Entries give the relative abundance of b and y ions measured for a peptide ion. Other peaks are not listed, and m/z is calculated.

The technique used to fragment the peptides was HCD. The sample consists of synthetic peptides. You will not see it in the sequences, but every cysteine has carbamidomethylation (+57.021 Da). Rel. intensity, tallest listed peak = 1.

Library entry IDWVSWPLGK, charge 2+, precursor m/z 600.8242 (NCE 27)
147.113 : 0.090 y1
204.134 : 0.130 y2
229.118 : 0.360 b2
317.218 : 0.050 y3
393.729 : 0.040 y7^2
414.271 : 0.440 y4
415.198 : 0.470 b3
486.769 : 0.240 y8^2
514.266 : 0.120 b4
600.350 : 0.210 y5
687.382 : 1.000 y6
786.451 : 0.410 y7
972.530 : 0.410 y8
1087.557 : 0.170 y9

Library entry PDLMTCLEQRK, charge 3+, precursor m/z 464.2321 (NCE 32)
147.113 : 0.170 y1
213.087 : 0.590 b2
303.214 : 0.110 y2
326.171 : 0.420 b3
337.203 : 0.050 y5^2
417.219 : 0.250 y6^2
431.272 : 0.550 y3
457.212 : 0.150 b4
467.742 : 0.560 y7^2
533.263 : 0.620 y8^2
560.315 : 1.000 y4
589.805 : 0.470 y9^2
647.318 : 0.780 y10^2
673.399 : 0.730 y5
833.430 : 0.570 y6
934.477 : 0.860 y7
1065.518 : 0.290 y8

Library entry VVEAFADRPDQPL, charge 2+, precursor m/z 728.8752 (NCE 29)
132.102 : 0.020 y1
199.144 : 0.520 b2
229.155 : 1.000 y2
328.187 : 0.290 b3
357.213 : 0.010 y3
399.224 : 0.160 b4
529.767 : 0.010 y9^2
546.292 : 0.030 b5
569.293 : 0.060 y5
614.801 : 0.020 b11^2
617.329 : 0.010 b6
725.394 : 0.110 y6
840.421 : 0.230 y7
888.457 : 0.130 b8
911.458 : 0.480 y8
1058.526 : 0.500 y9
1100.537 : 0.250 b10
1129.564 : 0.390 y10
1228.596 : 0.630 b11
1258.606 : 0.520 y11
1357.675 : 0.030 y12

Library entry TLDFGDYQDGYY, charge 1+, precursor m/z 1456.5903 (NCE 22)
330.166 : 0.020 b3
477.234 : 0.020 b4
534.256 : 0.020 b5
645.251 : 0.280 y5
649.283 : 0.090 b6
808.315 : 0.250 y6
812.346 : 0.300 b7
923.342 : 0.060 y7
940.405 : 0.480 b8
980.363 : 0.140 y8
1055.432 : 0.560 b9
1112.453 : 0.230 b10
1127.432 : 0.260 y9
1242.459 : 0.220 y10
1275.516 : 1.000 b11

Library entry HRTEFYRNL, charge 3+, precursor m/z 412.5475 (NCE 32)
132.102 : 0.260 y1
147.587 : 0.570 b2^2
198.111 : 0.270 b3^2
246.145 : 0.060 y2
262.632 : 0.980 b4^2
294.167 : 0.220 b2
336.167 : 0.280 b5^2
395.215 : 0.060 b3
402.246 : 0.400 y3
417.698 : 0.070 b6^2
495.749 : 0.170 b7^2
524.258 : 0.600 b4
549.788 : 0.600 y8^2
552.770 : 0.250 b8^2
565.309 : 1.000 y4
671.326 : 0.320 b5
712.378 : 0.680 y5
834.389 : 0.080 b6
841.420 : 0.150 y6
942.468 : 0.170 y7

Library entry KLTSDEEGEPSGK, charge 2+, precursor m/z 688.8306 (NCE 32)
147.113 : 0.080 y1
204.134 : 0.180 y2
242.186 : 0.180 b2
291.166 : 0.100 y3
343.234 : 0.060 b3
388.219 : 1.000 y4
545.293 : 0.090 b5
574.283 : 0.100 y6
703.326 : 0.100 y7
803.378 : 0.040 b7
832.368 : 0.120 y8
860.400 : 0.040 b8
947.395 : 0.120 y9
989.442 : 0.350 b9
1034.427 : 0.280 y10
1135.475 : 0.610 y11
1173.527 : 0.040 b11
1230.548 : 0.050 b12
1248.559 : 0.260 y12

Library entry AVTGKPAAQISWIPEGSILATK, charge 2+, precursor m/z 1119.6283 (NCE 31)
147.113 : 0.070 y1
171.113 : 0.200 b2
248.160 : 0.190 y2
272.160 : 0.150 b3
319.198 : 0.190 y3
329.182 : 0.110 b4
432.282 : 0.190 y4
457.277 : 0.160 b5
545.366 : 0.060 y5
554.330 : 0.050 b6
625.367 : 0.090 b7
632.398 : 0.030 y6
651.359 : 0.030 y12^2
689.419 : 0.110 y7
696.404 : 0.110 b8
818.462 : 0.030 y8
824.462 : 0.100 b9
915.515 : 1.000 y9
937.547 : 0.100 b10
1024.579 : 0.050 b11
1028.599 : 0.160 y10
1210.658 : 0.070 b12
1214.678 : 0.060 y11
1301.710 : 0.160 y12
1323.742 : 0.200 b13
1414.794 : 0.070 y13

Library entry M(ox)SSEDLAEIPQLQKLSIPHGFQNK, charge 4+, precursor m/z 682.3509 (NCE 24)
147.113 : 0.077 y1
235.075 : 0.308 b2
414.212 : 0.231 y7^2
578.993 : 0.846 y15^3
616.688 : 0.154 y16^3
659.702 : 0.231 y17^3
679.260 : 0.077 b6
721.076 : 0.154 y19^3
759.418 : 0.231 y20^3
802.432 : 0.154 y21^3
827.416 : 0.231 y7
831.443 : 0.231 y22^3
867.986 : 1.000 y15^2
879.340 : 0.231 b8
893.948 : 0.077 b16^2
1024.568 : 0.077 y18^2

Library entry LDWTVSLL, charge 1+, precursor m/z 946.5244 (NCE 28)
229.118 : 0.020 b2
332.218 : 0.010 y3
516.245 : 1.000 b4
615.314 : 0.640 b5
702.346 : 0.270 b6
815.430 : 0.210 b7